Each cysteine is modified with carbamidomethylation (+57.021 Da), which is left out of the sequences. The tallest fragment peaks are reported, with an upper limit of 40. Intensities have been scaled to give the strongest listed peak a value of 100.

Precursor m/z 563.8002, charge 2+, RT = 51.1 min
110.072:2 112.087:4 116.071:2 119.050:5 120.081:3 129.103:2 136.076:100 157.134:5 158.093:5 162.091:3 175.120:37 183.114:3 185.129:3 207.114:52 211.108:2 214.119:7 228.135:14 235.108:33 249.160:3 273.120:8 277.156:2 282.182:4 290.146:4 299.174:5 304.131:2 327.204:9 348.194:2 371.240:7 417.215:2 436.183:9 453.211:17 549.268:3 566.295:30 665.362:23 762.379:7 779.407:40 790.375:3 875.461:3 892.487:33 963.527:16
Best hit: YALNVLYDR (high)
Modified residues: none | Elemental formula: C52H79N13O15 | Error: +3.5 ppm | Bonds covered: 8 of 8 | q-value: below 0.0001 | Neutral mass: 1125.586 Da
Peak assignments: 112.087: immonium R-NH3, 136.076: immonium Y, 157.134: internal AL-CO, 158.093: y1-NH3, 175.120: y1, 185.129: internal AL, 207.114: a2, 214.119: internal NV, 228.135: internal LN, 235.108: b2, 249.160: internal LY-CO, 273.120: y2-NH3, 277.156: internal LY, 290.146: y2, 299.174: internal ALN, 327.204: internal LNV, 348.194: b3, 436.183: y3-NH3, 453.211: y3, 549.268: y4-NH3, 566.295: y4, 665.362: y5, 762.379: y6-NH3, 779.407: y6, 875.461: y7-NH3, 892.487: y7, 963.527: y8

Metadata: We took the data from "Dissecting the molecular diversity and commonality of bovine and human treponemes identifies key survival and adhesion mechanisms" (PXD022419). Sample conditions: material: cell pellet. enzyme=trypsin. Instrument: Q Exactive.